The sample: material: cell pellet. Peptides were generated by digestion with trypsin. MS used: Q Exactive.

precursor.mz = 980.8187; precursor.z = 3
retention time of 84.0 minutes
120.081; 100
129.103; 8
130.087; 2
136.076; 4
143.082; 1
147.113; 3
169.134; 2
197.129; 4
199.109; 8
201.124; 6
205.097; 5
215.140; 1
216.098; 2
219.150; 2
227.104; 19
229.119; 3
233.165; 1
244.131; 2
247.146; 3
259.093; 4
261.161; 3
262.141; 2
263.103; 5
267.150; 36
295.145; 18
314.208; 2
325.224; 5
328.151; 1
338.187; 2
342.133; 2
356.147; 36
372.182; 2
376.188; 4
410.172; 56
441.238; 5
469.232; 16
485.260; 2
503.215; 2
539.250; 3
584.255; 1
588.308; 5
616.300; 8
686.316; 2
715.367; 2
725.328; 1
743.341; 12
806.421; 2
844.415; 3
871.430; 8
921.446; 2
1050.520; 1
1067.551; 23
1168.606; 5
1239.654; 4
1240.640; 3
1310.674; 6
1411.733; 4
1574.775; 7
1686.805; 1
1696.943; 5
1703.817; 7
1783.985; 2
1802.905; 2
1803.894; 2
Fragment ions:
- y1, 147.113
- y2, 262.141
- y4, 539.250
- y5, 686.316
- y6, 743.341
- y7, 871.430
- y9, 1067.551
- y10, 1168.606
- y11, 1239.654
- y12, 1310.674
- y13, 1411.733
- y14, 1574.775
- y15, 1703.817
- y16, 1802.905
- b2, 295.145
- b3, 410.172
- y1-H2O, 129.103
- y1-NH3, 130.087
- y2-H2O, 244.131
- y6-H2O, 725.328
- y9-NH3, 1050.520
- y15-NH3, 1686.805
- a2, 267.150
- internal-AA, 143.082
- internal-PV-CO, 169.134
- internal-PV, 197.129
- internal-TP, 199.109
- internal-DL-CO, 201.124
- internal-GF, 205.097
- internal-FV-CO, 219.150
- internal-PE, 227.104
- internal-DL, 229.119
- internal-IF-CO, 233.165
- internal-FV, 247.146
- internal-EE, 259.093
- internal-IF, 261.161
- internal-FD, 263.103
- internal-PVK, 325.224
- internal-PEE, 356.147
- internal-FDL, 376.188
- internal-LPEE, 469.232
- internal-PEEIF, 616.300
- internal-PEEIFV, 715.367
- imm(F), 120.081
- imm(Y), 136.076
- y16 M+1, 1803.894
Interpretation: FFDLPEEIFVEYTAATPVKGFNYDK [99%]
Modified residues: none | Elemental formula: C141H198N28O41 | Intensity explained: 91% | Bonds covered: 16 of 24 | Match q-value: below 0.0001 | Stretches of unproven order: L4-F9, P17-V18, N22-Y23